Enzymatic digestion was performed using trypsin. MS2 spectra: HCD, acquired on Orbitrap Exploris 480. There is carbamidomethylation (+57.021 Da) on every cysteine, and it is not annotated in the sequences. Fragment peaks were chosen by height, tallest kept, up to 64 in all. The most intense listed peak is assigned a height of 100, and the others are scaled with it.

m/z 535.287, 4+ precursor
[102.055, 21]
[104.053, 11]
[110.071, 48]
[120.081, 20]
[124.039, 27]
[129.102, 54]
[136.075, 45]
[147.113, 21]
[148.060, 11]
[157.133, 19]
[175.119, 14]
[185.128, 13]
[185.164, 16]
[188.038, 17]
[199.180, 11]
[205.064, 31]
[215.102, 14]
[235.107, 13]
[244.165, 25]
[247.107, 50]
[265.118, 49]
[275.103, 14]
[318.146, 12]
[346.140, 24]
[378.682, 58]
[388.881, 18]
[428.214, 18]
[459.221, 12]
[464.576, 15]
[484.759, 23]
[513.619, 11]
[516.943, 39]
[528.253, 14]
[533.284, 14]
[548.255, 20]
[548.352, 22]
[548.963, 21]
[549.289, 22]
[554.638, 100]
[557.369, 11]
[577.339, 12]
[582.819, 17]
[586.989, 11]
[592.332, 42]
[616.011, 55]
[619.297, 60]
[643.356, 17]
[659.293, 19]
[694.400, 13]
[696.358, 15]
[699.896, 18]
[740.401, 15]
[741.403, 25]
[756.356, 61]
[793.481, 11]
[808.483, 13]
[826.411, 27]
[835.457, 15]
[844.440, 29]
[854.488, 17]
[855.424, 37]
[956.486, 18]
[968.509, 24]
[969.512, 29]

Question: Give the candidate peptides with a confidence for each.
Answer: EYALLNRNPVIVHANCVR
Certainty: confident
Not ruled out: none close

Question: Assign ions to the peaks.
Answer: y14+++ (554.638), y6 (756.356), y5 (619.297), y6++ (378.682), y16+++ (616.011), a2 (265.118), imm(H) (110.071), imm(Y) (136.075), y15+++ (592.332), y13+++ (516.943), y7 (855.424), y8 isotope (969.512), b3-H2O (346.140), y8 (968.509), y8++ (484.759), a1 (102.055), y4 (548.255), int. AL-CO (157.133), b8-H2O (956.486), y7++ (428.214), y10+++ (388.881), y10++ (582.819), y1 (175.119), b2-H2O (275.103), int. YA (235.107), int. AL (185.128), b4-H2O (459.221)
Probable second peptide in the scan: RAENGMIYDPVTIK [z=3] - y1 (147.113), b5 (528.253), y5 (557.369), b6 (659.293), y7 (835.457)